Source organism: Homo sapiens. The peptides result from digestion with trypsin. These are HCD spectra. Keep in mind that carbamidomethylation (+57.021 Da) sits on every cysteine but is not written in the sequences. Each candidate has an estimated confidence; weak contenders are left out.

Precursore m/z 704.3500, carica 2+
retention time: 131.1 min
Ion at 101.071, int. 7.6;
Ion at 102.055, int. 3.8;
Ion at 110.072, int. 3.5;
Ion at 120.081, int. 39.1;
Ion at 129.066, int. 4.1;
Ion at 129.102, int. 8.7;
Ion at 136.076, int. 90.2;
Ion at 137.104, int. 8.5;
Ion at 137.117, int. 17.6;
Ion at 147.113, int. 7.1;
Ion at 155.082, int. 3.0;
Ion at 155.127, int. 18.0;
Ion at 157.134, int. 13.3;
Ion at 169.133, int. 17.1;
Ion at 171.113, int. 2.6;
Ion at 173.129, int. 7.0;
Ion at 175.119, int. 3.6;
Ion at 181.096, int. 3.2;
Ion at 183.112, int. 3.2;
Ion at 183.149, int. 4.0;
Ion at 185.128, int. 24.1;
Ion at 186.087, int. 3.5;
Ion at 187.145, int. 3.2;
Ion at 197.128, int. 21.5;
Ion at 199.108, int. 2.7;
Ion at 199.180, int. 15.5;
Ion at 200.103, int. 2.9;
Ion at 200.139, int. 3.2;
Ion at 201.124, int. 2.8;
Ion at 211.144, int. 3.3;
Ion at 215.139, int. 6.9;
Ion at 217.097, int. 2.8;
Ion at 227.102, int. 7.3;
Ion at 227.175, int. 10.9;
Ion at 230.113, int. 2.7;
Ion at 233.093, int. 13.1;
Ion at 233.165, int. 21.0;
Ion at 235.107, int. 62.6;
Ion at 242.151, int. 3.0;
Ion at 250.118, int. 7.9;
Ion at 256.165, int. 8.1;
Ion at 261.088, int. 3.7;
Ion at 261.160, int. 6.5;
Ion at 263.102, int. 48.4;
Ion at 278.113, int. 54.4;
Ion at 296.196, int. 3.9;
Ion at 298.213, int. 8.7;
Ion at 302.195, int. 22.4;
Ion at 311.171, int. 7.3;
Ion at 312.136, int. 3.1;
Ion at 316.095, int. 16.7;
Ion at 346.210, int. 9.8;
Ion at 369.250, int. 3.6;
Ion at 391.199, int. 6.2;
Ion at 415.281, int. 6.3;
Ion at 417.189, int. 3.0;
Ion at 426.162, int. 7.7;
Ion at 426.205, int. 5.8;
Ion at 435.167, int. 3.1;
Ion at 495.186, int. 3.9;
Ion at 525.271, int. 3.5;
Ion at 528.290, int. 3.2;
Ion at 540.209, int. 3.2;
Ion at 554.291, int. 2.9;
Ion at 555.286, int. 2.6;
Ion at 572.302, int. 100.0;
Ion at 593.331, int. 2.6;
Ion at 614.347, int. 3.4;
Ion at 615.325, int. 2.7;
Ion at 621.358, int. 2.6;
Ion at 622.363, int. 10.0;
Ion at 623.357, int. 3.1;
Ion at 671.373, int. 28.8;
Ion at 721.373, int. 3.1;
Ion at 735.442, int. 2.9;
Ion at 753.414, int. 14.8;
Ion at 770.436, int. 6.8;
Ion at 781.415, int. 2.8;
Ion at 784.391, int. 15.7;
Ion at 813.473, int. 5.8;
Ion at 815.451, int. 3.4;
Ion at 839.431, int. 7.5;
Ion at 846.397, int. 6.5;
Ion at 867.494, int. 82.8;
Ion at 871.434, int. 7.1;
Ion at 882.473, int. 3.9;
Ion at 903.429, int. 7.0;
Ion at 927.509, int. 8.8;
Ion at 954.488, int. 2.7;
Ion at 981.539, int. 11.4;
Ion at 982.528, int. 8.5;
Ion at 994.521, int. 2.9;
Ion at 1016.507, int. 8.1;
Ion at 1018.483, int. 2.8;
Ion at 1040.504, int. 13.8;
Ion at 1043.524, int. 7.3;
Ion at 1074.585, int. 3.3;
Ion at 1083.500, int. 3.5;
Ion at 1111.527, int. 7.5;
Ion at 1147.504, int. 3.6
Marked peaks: 101.07 [imm. Q] | 102.06 [imm. E] | 120.08 [imm. F] | 129.10 [y1-H2O] | 136.08 [imm. Y] | 147.11 [y1] | 169.13 [internal-PV-CO] | 197.13 [internal-PV] | 199.11 [internal-PE-CO] | 200.10 [internal-AQ] | 227.10 [internal-PE] | 235.11 [a2] | 250.12 [internal-YN-CO] | 263.10 [b2] | 278.11 [internal-YN] | 296.20 [internal-PVV] | 311.17 [internal-NPV] | 346.21 [y3] | 426.16 [b3] | 540.21 [b4] | 554.29 [y5-H2O] | 572.30 [y5] | 593.33 [internal-PVVPEA] | 671.37 [y6] | 753.41 [y7-NH3] | 770.44 [y7] | 867.49 [y8] | 981.54 [y9]
Possible sequences: {"DFYNPVVPEAQK selected as M+1": "90%"}
PTMs: none
Formula: C65H95N15O20
Bond coverage: 8 of 11
Species: Homo sapiens